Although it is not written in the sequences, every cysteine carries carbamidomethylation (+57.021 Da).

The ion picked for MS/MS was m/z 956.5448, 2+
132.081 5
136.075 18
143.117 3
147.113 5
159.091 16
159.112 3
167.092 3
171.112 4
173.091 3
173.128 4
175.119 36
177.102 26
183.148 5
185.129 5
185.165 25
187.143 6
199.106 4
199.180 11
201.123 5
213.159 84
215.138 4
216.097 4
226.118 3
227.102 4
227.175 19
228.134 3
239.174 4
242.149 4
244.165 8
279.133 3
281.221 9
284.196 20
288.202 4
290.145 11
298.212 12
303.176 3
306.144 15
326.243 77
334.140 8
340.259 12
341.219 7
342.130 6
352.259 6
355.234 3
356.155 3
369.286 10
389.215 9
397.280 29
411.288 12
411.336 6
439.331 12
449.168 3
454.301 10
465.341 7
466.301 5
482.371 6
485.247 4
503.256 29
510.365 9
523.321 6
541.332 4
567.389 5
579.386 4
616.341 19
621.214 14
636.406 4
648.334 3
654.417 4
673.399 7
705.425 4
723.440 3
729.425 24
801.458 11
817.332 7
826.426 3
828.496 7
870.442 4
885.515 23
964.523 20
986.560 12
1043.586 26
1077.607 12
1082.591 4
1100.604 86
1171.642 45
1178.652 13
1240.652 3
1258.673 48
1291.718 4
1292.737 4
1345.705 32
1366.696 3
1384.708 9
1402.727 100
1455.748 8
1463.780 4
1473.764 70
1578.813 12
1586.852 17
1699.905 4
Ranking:
  VLLLAGSSAGGTGVLLNVDR (near certain)
Theoretical neutral mass: 1911.0789 Da | Matched intensity: 68% | Bonds covered: 18 of 19 | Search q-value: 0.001 | From protein: Palmitoleoyl-protein carboxylesterase NOTUM (NOTUM, Q6P988) | Residues: 225-244 | Order not fixed by the main ion series: V1-L2
Ions assigned: 175.119: y1, 185.129: int. LA, 185.165: a2, 199.180: int. LL-CO, 213.159: b2, 216.097: int. AGS, 227.175: int. LL, 228.134: int. LN, 242.149: int. LAG, 290.145: y2, 298.212: int. LLA, 326.243: b3, 340.259: int. LLL, 341.219: int. LLN, 355.234: int. LLAG, 389.215: y3, 439.331: b4, 482.371: a5, 485.247: y4-H2O, 503.256: y4, 510.365: b5, 567.389: b6, 616.341: y5, 636.406: b7-H2O, 654.417: b7, 723.440: b8-H2O, 729.425: y6, 828.496: y7, 885.515: y8, 986.560: y9, 1043.586: y10, 1082.591: y11-H2O, 1100.604: y11, 1171.642: y12, 1240.652: y13-H2O, 1258.673: y13, 1345.705: y14, 1384.708: y15-H2O, 1402.727: y15, 1455.748: y16-H2O, 1473.764: y16, 1586.852: y17

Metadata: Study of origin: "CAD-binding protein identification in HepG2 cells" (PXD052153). Species of origin: Homo sapiens. The sample: strain: HepG2; material: cell lysate; genotype: stable expression of FLAG-tagged CAD; treatment: pull-down with bait FLAG-CAD; extract: anti-FLAG M2 affinity purification, on-bead tryptic digest. The sample was digested using trypsin. Acquisition details: instrument Q Exactive, fragmentation HCD.